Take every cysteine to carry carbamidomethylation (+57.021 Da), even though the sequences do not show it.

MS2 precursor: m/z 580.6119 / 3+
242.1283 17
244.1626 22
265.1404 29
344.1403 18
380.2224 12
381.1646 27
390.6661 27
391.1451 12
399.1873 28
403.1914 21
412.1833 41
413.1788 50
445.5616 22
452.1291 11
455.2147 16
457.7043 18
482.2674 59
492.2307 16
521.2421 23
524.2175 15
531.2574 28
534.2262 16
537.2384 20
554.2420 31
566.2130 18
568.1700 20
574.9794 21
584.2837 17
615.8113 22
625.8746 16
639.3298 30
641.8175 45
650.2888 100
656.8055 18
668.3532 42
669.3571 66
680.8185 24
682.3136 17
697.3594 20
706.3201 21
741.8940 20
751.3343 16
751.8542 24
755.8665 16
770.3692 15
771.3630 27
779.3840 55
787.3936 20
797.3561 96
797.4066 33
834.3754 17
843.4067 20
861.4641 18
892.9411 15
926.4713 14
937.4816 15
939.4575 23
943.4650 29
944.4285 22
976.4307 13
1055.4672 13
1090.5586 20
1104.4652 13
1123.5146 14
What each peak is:
244.1626 y2
482.2674 y4
668.3532 y5
943.4650 y7
1090.5586 y8
521.2421 b5
650.2888 b6
797.3561 b7
399.1873 b7^2
944.4285 b8
779.3840 y6-NH3
390.6661 b7-NH3^2
1055.4672 b9-NH3
412.1833 int(PGQE)
706.3201 int(PGQEFF)
Candidate peptides:
1. THPGQEFFQWTHPK, 98%
Formula: C82H110N22O21
Calculated mass: 1738.8216 Da
Cleavages seen: 7 of 13
Species: Mus musculus

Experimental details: This one is from Mus musculus. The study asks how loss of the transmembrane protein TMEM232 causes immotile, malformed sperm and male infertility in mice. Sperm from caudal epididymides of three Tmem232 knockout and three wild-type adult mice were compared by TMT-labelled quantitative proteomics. Conditions of this sample: material: sperm from caudal epididymis; time: 8 weeks old; multiplexed genotypes: Tmem232 knockout and wild type. The peptides result from digestion with trypsin. Spectra were acquired on timsTOF Pro. Fragments with a clear isotope pattern were recalculated as singly charged ions.